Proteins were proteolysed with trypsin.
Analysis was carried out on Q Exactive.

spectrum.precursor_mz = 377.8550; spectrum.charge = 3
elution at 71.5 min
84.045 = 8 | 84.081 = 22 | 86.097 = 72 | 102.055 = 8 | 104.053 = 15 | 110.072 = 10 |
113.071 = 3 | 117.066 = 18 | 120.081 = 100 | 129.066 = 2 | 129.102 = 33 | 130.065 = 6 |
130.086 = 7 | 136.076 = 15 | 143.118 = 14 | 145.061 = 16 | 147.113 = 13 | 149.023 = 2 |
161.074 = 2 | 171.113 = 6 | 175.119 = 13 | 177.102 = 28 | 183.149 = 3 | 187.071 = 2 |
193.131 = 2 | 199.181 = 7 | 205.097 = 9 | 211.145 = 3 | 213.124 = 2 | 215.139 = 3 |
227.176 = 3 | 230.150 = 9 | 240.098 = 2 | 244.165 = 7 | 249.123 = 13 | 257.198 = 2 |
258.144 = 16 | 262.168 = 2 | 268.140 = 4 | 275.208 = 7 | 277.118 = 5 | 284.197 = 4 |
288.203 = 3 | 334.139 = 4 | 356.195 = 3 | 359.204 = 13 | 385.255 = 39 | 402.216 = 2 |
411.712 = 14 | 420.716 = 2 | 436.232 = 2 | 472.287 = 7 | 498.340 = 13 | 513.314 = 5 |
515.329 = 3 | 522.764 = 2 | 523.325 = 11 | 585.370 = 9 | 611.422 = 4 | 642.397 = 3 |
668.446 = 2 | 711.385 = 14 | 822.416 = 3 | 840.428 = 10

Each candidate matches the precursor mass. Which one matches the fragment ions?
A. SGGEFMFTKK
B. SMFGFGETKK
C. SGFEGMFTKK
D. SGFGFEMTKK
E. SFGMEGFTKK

Answer: C, SGFEGMFTKK. Matched b and y ion counts: 6 for A, 3 for B, 10 for C, 6 for D and 7 for E.

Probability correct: 99%
Peaks accounted for:
imm. F: 120.081
y1-H2O: 129.102
imm. K-NH3: 84.081
a2: 117.066
b2: 145.061
imm. M: 104.053
y6: 711.385
y7-H2O++: 411.712
y1: 147.113
y4: 523.325
y7: 840.428
imm. E: 102.055
imm. E-H2O: 84.045
y2: 275.208
y1-NH3: 130.086
internal GFE: 334.139
y7-H2O: 822.416
y6++: 356.195
y4++: 262.168
y9++: 522.764
y7++: 420.716
y2-H2O: 257.198